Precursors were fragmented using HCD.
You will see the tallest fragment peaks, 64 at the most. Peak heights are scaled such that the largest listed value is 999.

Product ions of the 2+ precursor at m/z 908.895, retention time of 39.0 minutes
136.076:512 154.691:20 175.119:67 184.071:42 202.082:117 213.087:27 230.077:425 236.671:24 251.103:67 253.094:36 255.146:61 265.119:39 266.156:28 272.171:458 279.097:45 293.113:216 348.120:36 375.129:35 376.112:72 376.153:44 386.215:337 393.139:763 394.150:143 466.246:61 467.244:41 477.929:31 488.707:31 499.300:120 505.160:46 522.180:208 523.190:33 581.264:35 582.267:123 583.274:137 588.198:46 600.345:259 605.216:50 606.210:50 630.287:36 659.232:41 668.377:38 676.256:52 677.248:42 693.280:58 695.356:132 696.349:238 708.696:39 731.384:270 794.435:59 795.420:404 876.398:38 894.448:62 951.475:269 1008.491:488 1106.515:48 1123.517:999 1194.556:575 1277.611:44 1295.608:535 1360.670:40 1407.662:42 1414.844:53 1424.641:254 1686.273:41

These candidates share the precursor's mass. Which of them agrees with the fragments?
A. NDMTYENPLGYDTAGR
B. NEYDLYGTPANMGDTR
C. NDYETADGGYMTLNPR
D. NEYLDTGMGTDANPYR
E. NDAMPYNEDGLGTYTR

Answer: C
Compare the matched b and y ions: 2 for A, 3 for B, 16 for C, 1 for D and 2 for E.

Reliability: almost certain, 99%
Identified fragments:
y10	1123.52
b3	393.14
y11	1194.56
y12	1295.61
Imm-Y	136.08
y9	1008.49
y2	272.17
b2	230.08
y3	386.22
y6	731.38
y8	951.48
y5	600.35
y13	1424.64
YE internal	293.11
b4	522.18
y4	499.30
a2	202.08
b3-NH3	376.11
DY-CO internal	251.10
y1	175.12
y7	894.45
y2-NH3	255.15
b6-H2O	676.26
b5-NH3	606.21
b5-H2O	605.22
b4-NH3	505.16
DY internal	279.10
b6-NH3	677.25
YE-CO internal	265.12
b3-H2O	375.13